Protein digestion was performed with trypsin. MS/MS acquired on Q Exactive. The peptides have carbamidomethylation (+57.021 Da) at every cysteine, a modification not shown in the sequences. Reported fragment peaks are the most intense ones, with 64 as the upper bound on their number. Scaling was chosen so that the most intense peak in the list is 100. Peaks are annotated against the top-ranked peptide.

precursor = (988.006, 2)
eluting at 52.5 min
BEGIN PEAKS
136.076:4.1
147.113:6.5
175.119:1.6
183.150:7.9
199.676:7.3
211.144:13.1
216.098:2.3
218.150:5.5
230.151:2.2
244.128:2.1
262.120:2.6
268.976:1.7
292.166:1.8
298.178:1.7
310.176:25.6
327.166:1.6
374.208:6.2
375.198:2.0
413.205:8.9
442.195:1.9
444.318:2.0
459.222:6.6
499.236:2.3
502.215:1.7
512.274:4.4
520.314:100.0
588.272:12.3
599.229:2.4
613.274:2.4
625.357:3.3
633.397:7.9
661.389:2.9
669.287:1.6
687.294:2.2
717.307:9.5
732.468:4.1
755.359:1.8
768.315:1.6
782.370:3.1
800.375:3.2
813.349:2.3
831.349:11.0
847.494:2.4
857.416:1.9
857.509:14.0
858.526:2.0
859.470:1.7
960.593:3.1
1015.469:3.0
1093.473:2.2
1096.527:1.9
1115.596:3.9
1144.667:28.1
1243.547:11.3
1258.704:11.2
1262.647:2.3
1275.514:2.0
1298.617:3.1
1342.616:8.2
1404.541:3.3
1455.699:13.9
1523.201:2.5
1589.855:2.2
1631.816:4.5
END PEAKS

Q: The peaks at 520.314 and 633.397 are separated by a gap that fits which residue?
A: The difference is 113.083, which corresponds to leucine or isoleucine (L/I), residue mass 113.084.

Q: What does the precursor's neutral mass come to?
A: A neutral mass of 1973.997 Da follows from (m/z − 1.00728) × 2.

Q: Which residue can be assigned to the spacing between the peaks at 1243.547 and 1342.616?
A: Spacing 99.069 -> valine (V), residue mass 99.068.

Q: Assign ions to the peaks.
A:
ion	m/z
imm. Y	136.076
y1	147.113
internal IP-28	183.150
internal IP	211.144
b2	216.098
internal TK	230.151
internal KD	244.128
y2-18	292.166
internal PSL	298.178
y2	310.176
b3-17	327.166
internal PLY	374.208
internal PSLD	413.205
b4-17	442.195
b4	459.222
internal KDEE	502.215
internal PSLDV	512.274
y4	520.314
b11-18^2	613.274
internal PSLDVI	625.357
y5	633.397
b6	717.307
y6	732.468
b7	831.349
y7	847.494
y10	1144.667
b11	1243.547
y11	1258.704
b12	1342.616
b13	1455.699
y14	1631.816

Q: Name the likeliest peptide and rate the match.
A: NTKDEENPSLDVIPLYK, probability 99%

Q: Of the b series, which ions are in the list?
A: b2, b4, b6, b7, b11, b12 and b13.

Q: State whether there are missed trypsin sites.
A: Missed sites: 1, after K3.

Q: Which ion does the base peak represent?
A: What appears at m/z 520.314 is y4, namely the last 4 residues (PLYK), charge 1+.